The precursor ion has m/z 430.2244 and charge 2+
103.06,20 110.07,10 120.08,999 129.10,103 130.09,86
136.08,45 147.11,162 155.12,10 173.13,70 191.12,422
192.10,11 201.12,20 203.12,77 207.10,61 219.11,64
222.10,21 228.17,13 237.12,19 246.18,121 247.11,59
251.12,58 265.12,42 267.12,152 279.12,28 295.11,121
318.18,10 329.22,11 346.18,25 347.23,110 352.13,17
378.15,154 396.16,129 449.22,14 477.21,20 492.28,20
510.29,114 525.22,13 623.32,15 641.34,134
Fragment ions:
mz,ion
147.11,y1 +K
246.18,y2 +V
347.23,y3 +T
510.29,y4 +Y
641.34,y5 +M
219.11,b2 +AF
129.10,y1-H2O
130.09,y1-NH3
228.17,y2-H2O
329.22,y3-H2O
492.28,y4-H2O
623.32,y5-H2O
191.12,a2
173.13,internal-TV-CO
201.12,internal-TV
237.12,internal-YT-CO
247.11,internal-YT-H2O
251.12,internal-FM-CO
265.12,internal-YT
267.12,internal-MY-CO
279.12,internal-FM
295.11,internal-MY
378.15,internal-MYT-H2O
396.16,internal-MYT
120.08,immonium F
136.08,immonium Y
Putative peptide: AFMYTVK, probability 99%
Modified residues: none
Molecular formula: C41H62N8O10S
Precursor mass error: +3.8 ppm
Cleavages seen: 5 of 6
Protein: Glycine/betaine/sarcosine/D-proline reductase family selenoprotein B (HMPREF9195_00486, A0AA87TFR0)
Residues whose order the peaks leave open: A1-F2

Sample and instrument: Experimental condition: organism: Treponema sp. T19; material: cell pellet. The digesting enzyme was trypsin. Analysis was carried out on Q Exactive.